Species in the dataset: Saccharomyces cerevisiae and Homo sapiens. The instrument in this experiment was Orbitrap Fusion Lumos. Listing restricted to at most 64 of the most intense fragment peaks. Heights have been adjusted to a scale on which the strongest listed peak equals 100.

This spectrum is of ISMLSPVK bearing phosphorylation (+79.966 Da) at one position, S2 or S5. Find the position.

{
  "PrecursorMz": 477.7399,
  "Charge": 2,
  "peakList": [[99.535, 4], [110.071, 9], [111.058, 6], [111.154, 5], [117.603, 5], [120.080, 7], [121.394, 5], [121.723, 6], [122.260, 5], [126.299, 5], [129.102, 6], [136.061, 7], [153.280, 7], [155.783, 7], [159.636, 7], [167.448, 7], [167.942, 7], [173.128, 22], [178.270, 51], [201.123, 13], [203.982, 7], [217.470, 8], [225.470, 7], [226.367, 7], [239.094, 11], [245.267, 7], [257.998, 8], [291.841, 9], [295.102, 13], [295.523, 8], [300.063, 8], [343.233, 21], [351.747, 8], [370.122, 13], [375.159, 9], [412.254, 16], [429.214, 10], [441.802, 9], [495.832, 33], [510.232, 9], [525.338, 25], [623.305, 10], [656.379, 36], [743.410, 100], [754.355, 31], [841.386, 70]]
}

A fit to b2 at 201.123, y4 at 510.232 and y6 at 754.355 is obtained with S5 and not with S2. S5 is the modified position, so the peptide reads ISMLS(ph)PVK.

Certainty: firm
Peaks accounted for:
- 343.23: y3
- 510.23: y4
- 754.36: y6
- 841.39: y7
- 201.12: b2
- 129.10: y1-H2O
- 412.25: y4-H3PO4
- 525.34: y5-H3PO4
- 656.38: y6-H3PO4
- 743.41: y7-H3PO4
- 173.13: a2